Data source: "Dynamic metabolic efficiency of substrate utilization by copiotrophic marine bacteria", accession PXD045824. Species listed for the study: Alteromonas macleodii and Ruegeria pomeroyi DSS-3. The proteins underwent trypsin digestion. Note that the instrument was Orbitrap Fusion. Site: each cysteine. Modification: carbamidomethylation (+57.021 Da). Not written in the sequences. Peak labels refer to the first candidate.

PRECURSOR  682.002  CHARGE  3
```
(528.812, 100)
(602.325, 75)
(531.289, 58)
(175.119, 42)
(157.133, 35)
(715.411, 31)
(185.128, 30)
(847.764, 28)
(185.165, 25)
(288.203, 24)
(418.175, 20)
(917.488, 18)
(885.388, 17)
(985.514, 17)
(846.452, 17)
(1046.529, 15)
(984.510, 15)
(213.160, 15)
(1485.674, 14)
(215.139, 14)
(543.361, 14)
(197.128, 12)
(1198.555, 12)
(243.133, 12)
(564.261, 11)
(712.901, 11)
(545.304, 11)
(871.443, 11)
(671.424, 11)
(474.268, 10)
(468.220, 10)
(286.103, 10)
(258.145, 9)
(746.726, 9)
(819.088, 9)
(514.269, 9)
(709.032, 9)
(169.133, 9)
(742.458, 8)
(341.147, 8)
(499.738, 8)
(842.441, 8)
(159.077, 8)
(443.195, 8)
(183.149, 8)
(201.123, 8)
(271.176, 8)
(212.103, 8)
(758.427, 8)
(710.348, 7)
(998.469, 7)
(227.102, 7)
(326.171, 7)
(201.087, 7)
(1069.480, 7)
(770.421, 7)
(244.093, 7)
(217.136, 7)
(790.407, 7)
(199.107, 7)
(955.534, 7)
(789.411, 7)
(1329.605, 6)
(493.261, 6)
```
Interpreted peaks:
175.12,y1
288.20,y2
474.27,y4
531.29,y5
602.33,y6
715.41,y7
846.45,y8
917.49,y9
1046.53,y10
159.08,b2
258.15,b3
418.18,b4
885.39,b8
998.47,b9
1198.56,b11
271.18,y2-NH3
244.09,int GGE
468.22,int PNQQ
710.35,int PNQQIE
Best candidate: TGVCPNQQIEAMIAGGEIR
Confidence: 99%
PTMs: only the fixed ones | Intensity explained: 40% | Backbone bonds with an ion: 13 of 18 | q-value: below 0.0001 | From protein: 2''-deoxycytidine 5''-triphosphate deaminase-like protein (SPO2498, Q5LQJ2) | Position in protein: 2-20 | Organism: Ruegeria pomeroyi